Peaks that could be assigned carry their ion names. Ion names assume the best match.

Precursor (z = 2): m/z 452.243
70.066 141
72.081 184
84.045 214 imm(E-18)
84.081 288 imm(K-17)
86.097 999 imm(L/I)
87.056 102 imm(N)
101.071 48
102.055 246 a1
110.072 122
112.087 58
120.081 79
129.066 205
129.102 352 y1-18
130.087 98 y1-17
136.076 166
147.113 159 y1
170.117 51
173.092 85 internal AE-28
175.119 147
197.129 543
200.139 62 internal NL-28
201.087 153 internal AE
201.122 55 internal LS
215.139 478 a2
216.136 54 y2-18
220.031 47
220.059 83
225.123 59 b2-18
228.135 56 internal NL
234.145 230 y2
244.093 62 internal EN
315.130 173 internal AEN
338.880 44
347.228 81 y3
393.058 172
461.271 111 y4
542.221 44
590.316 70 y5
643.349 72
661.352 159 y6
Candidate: EIAENLSK (confidence 99%)
Chemical formula: C38H66N10O15
Theoretical neutral mass: 902.4709 Da
Matched intensity: 66%
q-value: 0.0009
Protein's organism: Plasmodium falciparum

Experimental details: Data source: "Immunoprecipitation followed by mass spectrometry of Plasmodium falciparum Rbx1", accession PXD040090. organism=Plasmodium falciparum 3D7. Interaction partners of the Plasmodium falciparum RING-box protein Rbx1 were identified by Myc-Trap immunoprecipitation from parasites episomally expressing myc-tagged PfRbx1. Wild type D10 parasites processed the same way served as the control, with three experiments each. Parasite lysates (NP-40) immunoprecipitated with Myc-Trap beads; eluates stacked on SDS-PAGE, in-gel trypsin digestion; LC-MS/MS on Q Exactive HF with HCD fragmentation. Conditions of this sample: genotype: episomal PfRbx1-myc expression; treatment: Myc-Trap immunoprecipitation; extract: anti-Myc immunoprecipitate eluate. Enzyme: trypsin. Note that the data were acquired on Q Exactive HF with HCD fragmentation.